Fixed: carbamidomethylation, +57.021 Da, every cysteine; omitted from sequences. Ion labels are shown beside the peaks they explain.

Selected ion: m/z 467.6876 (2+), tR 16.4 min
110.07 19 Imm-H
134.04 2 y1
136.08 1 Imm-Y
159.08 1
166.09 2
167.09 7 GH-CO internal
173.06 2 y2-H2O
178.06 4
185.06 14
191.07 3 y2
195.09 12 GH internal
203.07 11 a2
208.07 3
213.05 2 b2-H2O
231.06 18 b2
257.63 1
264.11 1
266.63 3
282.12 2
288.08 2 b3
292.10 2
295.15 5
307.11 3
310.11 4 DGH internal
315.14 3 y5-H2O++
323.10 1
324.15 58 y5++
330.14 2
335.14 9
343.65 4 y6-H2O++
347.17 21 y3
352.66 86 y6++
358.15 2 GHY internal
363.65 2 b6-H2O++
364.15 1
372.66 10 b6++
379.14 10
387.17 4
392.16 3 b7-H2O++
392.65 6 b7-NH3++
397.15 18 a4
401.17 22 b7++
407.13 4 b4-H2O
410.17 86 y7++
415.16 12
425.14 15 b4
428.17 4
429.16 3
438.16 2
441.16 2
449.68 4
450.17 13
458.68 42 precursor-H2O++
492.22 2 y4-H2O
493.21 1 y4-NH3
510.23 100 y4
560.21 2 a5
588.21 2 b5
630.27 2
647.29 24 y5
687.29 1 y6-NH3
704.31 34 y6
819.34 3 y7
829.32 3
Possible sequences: {"N[Deamidated]DGHYRGD": "99%"}
Modified residues: deamidation on N1 | Formula: C37H51N13O16 | Precursor neutral mass: 933.361 Da | Residues the ladder does not order: none

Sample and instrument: The sample derives from Homo sapiens. Experimental condition: material: FFPE prostate tissue; extract: whole cell protein extract; method: super-SILAC spike-in, SAX fractionation, Q Exactive. Fragment ions were generated by HCD.